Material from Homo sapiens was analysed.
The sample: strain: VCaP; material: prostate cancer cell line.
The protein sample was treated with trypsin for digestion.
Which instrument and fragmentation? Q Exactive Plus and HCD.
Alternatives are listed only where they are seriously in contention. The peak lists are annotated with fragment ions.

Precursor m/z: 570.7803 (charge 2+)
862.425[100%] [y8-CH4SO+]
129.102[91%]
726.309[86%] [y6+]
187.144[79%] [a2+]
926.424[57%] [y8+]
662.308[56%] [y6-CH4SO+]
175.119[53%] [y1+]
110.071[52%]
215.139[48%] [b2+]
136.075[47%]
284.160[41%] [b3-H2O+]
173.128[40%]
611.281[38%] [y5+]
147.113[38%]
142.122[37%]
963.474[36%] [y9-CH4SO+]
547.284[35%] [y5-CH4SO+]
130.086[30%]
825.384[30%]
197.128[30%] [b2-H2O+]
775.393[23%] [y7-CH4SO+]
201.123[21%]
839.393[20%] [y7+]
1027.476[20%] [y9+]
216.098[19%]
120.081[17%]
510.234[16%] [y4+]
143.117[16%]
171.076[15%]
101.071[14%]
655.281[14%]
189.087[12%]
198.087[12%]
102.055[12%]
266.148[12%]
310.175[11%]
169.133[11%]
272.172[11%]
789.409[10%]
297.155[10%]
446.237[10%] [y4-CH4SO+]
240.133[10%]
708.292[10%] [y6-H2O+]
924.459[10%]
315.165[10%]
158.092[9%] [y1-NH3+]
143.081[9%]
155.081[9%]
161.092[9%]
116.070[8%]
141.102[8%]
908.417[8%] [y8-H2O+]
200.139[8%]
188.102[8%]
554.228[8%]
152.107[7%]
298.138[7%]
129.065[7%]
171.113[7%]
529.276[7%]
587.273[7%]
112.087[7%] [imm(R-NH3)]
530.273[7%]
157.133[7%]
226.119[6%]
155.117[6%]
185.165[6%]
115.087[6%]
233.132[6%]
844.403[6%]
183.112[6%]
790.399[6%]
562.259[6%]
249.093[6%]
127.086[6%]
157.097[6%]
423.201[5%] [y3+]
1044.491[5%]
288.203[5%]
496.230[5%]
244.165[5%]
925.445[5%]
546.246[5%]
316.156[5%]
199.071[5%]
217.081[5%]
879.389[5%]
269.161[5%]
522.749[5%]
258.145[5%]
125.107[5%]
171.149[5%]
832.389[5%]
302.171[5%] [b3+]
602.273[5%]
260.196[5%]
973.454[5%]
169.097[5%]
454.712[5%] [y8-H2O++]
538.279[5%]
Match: ITSLDTSTM(+15.99)R (confidence 99%)
Modifications: oxidation on M9 | Formula: C45H81N13O19S | Calculated mass: 1139.5492 Da | Mass error: -2.8 ppm | Cleavages seen: 8 of 9 | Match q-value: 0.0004 | Protein match: Nuclear receptor coactivator 2 (NCOA2, Q15596) | Species: Homo sapiens | Observed mass: 1139.546 Da